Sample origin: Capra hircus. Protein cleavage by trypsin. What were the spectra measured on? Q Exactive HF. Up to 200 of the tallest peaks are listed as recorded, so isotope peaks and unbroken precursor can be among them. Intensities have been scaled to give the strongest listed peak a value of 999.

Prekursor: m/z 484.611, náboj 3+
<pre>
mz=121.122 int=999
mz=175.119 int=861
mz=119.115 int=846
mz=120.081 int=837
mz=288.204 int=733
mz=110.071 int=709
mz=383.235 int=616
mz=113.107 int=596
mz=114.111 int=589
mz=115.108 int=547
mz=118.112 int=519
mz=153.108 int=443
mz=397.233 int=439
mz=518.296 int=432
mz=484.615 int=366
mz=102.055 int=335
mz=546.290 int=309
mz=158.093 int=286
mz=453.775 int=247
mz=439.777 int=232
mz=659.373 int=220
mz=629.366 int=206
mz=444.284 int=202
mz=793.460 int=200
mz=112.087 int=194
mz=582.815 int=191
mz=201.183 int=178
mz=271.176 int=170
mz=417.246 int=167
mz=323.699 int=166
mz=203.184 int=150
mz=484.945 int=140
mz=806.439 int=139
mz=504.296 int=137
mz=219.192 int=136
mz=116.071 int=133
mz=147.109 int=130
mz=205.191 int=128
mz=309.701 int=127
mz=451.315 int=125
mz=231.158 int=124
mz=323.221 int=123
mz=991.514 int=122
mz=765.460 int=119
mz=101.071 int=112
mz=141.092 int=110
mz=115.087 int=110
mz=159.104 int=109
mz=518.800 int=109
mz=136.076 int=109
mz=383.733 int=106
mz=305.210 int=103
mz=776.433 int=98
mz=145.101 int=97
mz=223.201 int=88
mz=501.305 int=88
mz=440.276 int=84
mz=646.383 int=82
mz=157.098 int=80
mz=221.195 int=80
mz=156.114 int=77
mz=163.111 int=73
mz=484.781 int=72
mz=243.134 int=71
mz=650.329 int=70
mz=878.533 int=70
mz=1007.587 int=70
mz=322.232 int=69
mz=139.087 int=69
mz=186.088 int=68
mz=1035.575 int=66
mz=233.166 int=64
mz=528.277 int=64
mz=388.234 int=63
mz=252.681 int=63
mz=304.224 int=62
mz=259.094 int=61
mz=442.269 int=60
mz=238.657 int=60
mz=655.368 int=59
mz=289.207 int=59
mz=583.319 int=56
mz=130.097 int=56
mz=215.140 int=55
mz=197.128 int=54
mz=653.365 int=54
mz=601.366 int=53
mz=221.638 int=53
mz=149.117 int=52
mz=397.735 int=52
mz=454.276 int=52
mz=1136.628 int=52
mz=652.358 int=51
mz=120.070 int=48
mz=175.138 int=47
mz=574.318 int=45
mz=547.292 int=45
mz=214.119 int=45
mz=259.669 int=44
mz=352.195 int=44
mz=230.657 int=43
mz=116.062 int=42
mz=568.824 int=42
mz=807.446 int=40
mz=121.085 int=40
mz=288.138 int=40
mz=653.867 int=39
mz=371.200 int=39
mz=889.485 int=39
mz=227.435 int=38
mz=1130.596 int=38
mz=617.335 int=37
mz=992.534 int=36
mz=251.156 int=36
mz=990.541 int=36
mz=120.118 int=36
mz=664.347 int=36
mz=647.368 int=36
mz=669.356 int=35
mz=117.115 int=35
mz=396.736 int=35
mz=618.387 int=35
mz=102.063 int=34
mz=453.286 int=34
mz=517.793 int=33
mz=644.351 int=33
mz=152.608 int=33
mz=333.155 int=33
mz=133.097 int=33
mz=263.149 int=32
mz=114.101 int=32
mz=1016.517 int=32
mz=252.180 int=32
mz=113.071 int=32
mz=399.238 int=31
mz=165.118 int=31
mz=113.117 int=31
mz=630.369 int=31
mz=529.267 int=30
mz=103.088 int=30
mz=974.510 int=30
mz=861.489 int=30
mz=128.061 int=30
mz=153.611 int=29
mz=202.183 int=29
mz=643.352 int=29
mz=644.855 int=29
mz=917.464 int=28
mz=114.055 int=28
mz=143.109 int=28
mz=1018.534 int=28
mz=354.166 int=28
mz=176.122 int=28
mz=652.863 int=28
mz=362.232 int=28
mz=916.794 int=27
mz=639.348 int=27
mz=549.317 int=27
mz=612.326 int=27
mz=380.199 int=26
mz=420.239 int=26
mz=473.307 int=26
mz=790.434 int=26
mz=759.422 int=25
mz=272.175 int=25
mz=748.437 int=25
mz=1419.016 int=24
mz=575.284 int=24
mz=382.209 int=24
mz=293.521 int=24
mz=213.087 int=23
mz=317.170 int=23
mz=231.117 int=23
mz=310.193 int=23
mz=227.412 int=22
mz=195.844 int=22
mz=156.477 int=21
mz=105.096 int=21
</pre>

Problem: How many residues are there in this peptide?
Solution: A total of 9 residues.

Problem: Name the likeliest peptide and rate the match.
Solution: (+304.21)-RGQFIEEIR
ID confidence: very high, 99%

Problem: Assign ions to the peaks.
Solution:
tag reporter: 121.122
y1: 175.119
tag reporter: 119.115
y2: 288.204
tag reporter: 113.107
tag reporter: 114.111
tag reporter: 115.108
tag reporter: 118.112
b4 2+: 397.233
b6 2+: 518.296
p 3+: 484.615
Imm-E: 102.055
y4: 546.290
y1-NH3: 158.093
b5 2+: 453.775
y5: 659.373
b3-NH3: 629.366
b4: 793.460
Imm-R-NH3: 112.087
b7 2+: 582.815
y2-NH3: 271.176
y3: 417.246
b3 2+: 323.699
p 3+ isotope: 484.945
y6: 806.439
b1 2+: 231.158
y8: 991.514
a4: 765.460
Imm-Q: 101.071
b6 2+ isotope: 518.800
intact tag: 305.210
b4-NH3: 776.433
b2-NH3: 501.305
b3: 646.383
int(IE): 243.134
a6: 1007.587
int(GQ): 186.088
b6: 1035.575
y4-H2O: 528.277
b4-H2O 2+: 388.234
int(EE): 259.094
y2 isotope: 289.207
b7 2+ isotope: 583.319
int(IE-CO): 215.140
b4 2+ isotope: 397.735
b5 2+ isotope: 454.276
y4 isotope: 547.292
b2 2+: 259.669
y6 isotope: 807.446
b2-NH3 2+: 251.156
tag reporter: 120.118
tag reporter: 117.115
a3: 618.387
int(GQF): 333.155
tag reporter: 114.101
y3-H2O: 399.238
tag reporter: 113.117
b3-NH3 isotope: 630.369
y4-NH3: 529.267
y7-NH3: 917.464
y1 isotope: 176.122
b8 2+: 639.348